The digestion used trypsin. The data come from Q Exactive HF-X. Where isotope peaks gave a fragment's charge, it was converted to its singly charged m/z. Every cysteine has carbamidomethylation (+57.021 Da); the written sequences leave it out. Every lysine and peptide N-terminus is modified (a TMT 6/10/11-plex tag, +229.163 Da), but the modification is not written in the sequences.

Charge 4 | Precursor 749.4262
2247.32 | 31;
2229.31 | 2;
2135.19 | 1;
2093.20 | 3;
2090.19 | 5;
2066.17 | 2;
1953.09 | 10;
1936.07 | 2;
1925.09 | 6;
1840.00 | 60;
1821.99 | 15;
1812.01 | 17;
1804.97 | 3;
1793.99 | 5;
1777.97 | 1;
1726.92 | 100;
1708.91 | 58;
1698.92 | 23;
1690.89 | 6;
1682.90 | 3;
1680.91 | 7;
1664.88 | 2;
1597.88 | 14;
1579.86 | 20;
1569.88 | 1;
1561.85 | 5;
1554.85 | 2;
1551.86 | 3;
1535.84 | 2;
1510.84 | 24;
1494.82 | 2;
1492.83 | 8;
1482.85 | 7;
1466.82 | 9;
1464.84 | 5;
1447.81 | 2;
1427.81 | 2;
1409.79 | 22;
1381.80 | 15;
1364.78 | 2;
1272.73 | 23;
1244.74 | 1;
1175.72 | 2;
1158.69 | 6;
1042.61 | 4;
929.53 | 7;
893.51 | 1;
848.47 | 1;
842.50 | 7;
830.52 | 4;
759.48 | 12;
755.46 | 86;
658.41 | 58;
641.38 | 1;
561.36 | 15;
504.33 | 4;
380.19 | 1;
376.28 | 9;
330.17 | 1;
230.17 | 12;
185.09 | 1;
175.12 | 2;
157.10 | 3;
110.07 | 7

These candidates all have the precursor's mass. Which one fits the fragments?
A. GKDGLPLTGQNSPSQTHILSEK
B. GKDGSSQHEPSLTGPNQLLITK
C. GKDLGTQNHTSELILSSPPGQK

C - GKDLGTQNHTSELILSSPPGQK. Matched b and y ions by option: 2 for A, 2 for B and 18 for C.

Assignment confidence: 99%
Assignments: immonium H (110.07), internal SP-CO (157.10), internal SP (185.09), tag ion (230.17), internal SEL (330.17), y1 (376.28), internal PPGQ (380.19), y2 (504.33), y3 (561.36), y4-NH3 (641.38), y4 (658.41), y5 (755.46), b3 (759.48), y6 (842.50), y7 (929.53), y8 (1042.61), b7 (1158.69), a8 (1244.74), b8 (1272.73), a9 (1381.80), b9 (1409.79), a10 (1482.85), b10-H2O (1492.83), b10 (1510.84), a11 (1569.88), b11-H2O (1579.86), b11 (1597.88), a12 (1698.92), b12-H2O (1708.91), b12 (1726.92), a13 (1812.01), b13-H2O (1821.99), b13 (1840.00), a14 (1925.09), b14-NH3 (1936.07), b14 (1953.09), b15 (2066.17), b16-H2O (2135.19)